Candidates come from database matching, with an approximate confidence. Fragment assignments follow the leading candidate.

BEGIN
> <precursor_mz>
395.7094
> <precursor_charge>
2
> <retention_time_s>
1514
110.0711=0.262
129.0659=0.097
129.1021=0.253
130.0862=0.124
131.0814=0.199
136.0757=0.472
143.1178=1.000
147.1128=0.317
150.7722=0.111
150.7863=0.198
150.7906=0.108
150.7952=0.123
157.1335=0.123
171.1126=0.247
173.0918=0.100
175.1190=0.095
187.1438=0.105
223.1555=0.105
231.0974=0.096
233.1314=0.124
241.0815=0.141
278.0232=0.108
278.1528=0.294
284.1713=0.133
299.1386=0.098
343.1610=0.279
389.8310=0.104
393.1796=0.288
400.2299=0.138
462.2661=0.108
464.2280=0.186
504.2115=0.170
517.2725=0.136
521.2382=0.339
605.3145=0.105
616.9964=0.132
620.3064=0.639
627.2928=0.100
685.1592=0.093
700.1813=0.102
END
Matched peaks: [(147.1128, "y1 +K"), (278.1528, "y2 +M"), (393.1796, "y3 +D"), (521.2382, "y4 +Q"), (620.3064, "y5 +V"), (171.1126, "b2 +AV"), (129.1021, "y1-H2O"), (130.0862, "y1-NH3"), (504.2115, "y4-NH3"), (143.1178, "a2"), (343.1610, "internal VQD")]
Top hit: AVVQDMK
Certainty: almost certain
Molecular formula: C33H59N9O11S; Calculated mass: 789.4055 Da; Cleavages seen: 5 of 6; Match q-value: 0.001; Protein's organism: Chlamydomonas reinhardtii; Observed mass: 789.404 Da

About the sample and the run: The sample comes from Chlamydomonas reinhardtii. Experimental condition: material: soluble secretome of mating gametes; extract: SDS-PAGE gel slice, tryptic digest. The protease used was trypsin. The mass spectrometer was Orbitrap Fusion.